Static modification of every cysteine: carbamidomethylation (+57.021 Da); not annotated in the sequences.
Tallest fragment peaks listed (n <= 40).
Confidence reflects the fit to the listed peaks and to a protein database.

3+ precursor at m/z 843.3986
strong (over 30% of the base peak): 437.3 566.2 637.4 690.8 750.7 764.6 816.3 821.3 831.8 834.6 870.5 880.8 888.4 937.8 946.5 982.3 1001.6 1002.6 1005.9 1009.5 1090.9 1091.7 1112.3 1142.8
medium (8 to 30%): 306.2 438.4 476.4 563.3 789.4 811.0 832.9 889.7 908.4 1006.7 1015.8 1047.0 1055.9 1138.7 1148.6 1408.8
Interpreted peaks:
- 306.2: y2
- 437.3: y3
- 566.2: y4
- 637.4: y5
- 690.8: y12++
- 764.6: y13++
- 789.4: b7
- 811.0: b14++
- 821.3: y7 or y14++
- 870.5: y15++ or b8-H2O
- 888.4: b8
- 908.4: y8
- 937.8: b17-H2O++
- 946.5: b17++
- 982.3: b18++
- 1001.6: b9
- 1009.5: y9
- 1047.0: b19++
- 1112.3: b20++
- 1138.7: y10
- 1148.6: b10
Top candidate: TLCEGDLVLFQNETSAIAEMMR
Assignment confidence: high
Modifications: only the fixed ones; Elemental formula: C106H174N28O37S3; Bond coverage: 11 of 21; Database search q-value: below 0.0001; Protein's organism: Eubacterium limosum; Precursor neutral mass: 2527.174 Da

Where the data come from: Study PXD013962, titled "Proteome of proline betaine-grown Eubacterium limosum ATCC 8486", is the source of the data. Sample origin: Eubacterium limosum. Recorded for this sample: strain: ATCC 8486; material: cells; medium: defined medium with 50 mM proline betaine; treatment: growth substrate proline betaine. Proteins were cut into peptides with trypsin. Instrument = Orbitrap Fusion. Fragment m/z values are accurate only to about 0.5.